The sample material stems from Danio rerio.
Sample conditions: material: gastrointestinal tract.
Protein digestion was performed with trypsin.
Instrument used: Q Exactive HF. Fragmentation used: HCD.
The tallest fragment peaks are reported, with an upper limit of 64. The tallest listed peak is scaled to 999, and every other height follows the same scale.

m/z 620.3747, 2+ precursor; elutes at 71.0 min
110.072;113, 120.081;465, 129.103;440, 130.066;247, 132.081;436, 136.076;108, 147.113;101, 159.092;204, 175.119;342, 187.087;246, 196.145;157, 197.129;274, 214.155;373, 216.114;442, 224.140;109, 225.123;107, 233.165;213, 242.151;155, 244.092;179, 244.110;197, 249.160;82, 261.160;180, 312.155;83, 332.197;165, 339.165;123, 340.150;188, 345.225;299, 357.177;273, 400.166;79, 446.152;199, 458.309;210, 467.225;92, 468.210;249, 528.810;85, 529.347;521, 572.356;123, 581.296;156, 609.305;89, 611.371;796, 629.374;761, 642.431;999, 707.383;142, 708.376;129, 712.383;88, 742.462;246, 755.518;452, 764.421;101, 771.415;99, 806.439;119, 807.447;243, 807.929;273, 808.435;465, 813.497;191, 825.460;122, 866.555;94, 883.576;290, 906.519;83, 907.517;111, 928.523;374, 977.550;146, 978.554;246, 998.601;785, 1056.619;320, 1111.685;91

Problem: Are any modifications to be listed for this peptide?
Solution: None.

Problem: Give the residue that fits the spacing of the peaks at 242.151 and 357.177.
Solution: A difference of 115.026 is observed; it matches aspartate (D), residue mass 115.027.

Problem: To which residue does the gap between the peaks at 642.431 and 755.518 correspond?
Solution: Gap of 113.087 observed, consistent with residue mass 113.084 for leucine or isoleucine (L/I).

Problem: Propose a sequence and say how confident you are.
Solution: QLDQILAIGLR (confident)

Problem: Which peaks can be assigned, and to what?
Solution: 175.119 -> y(1), 214.155 -> a(2), 224.140 -> b(2)-H2O, 225.123 -> b(2)-NH3, 242.151 -> b(2), 244.092 -> internal DQ, 339.165 -> b(3)-H2O, 340.150 -> b(3)-NH3, 345.225 -> y(3), 357.177 -> b(3), 458.309 -> y(4), 467.225 -> b(4)-H2O, 468.210 -> b(4)-NH3, 529.347 -> y(5), 581.296 -> b(5)-NH3, 611.371 -> precursor-H2O^2, 642.431 -> y(6), 755.518 -> y(7), 866.555 -> y(8)-NH3, 883.576 -> y(8), 998.601 -> y(9), 1111.685 -> y(10)

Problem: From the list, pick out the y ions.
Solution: y1, y3, y4, y5, y6, y7, y8, y9 and y10.

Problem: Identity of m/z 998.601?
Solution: m/z 998.601 is identified as y(9), representing the last 9 residues (DQILAIGLR), charge 1+.

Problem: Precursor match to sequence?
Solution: Theoretical m/z = 620.3746, thus error = +0.1 ppm.

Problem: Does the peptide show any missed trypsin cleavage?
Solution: Zero.